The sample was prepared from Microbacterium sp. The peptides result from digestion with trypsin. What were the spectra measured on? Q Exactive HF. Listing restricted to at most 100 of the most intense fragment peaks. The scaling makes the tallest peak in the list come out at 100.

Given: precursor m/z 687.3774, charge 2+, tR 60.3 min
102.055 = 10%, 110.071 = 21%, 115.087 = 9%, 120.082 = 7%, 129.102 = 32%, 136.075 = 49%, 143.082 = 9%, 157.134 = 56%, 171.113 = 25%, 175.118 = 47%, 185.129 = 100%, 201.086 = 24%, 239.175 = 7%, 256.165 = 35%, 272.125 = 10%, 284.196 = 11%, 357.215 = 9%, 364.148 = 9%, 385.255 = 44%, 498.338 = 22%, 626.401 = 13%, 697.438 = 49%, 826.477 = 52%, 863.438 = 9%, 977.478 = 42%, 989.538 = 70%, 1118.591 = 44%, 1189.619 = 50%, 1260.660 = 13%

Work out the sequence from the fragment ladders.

The precursor at m/z 687.3774 with charge 2+ has a neutral mass of 1372.740 Da.

y ions in order from the C-terminus, measured from water plus a proton (19.018):
y1 175.118: +156.100 = R
y3 385.255: +210.137 = a gap (could be L/I + P, in either order)
y4 498.338: +113.083 = L/I
y5 626.401: +128.063 = Q
y6 697.438: +71.037 = A
y7 826.477: +129.039 = E
y8 989.538: +163.061 = Y
y9 1118.591: +129.053 = E
y10 1189.619: +71.028 = A
y11 1260.660: +71.041 = A
Spacing between the final y ion and MH+: 113.09 = L/I

b ions: N-terminus first, starting mass one proton (1.007):
b2 185.129: +184.122 = a gap (could be A + L/I, in either order)
b3 256.165: +71.036 = A

Combined: LAAEYEAQL{210.137}R. These steps give only the mass of each gap. Read L as L or I.

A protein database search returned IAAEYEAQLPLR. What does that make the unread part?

- PL: calculated 210.137, observed 210.137
Whole peptide: calculated 1372.735 Da, measured 1372.740.

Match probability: 99%
Fragment annotation: y1 (175.118), y3 (385.255), y4 (498.338), y5 (626.401), y6 (697.438), y7 (826.477), y8 (989.538), y9 (1118.591), y10 (1189.619), y11 (1260.660), b2 (185.129), b3 (256.165), a2 (157.134), internal AA-CO (115.087), internal AA (143.082), internal AE (201.086), internal AAE (272.125), internal AEY (364.148), imm. E (102.055), imm. Y (136.075)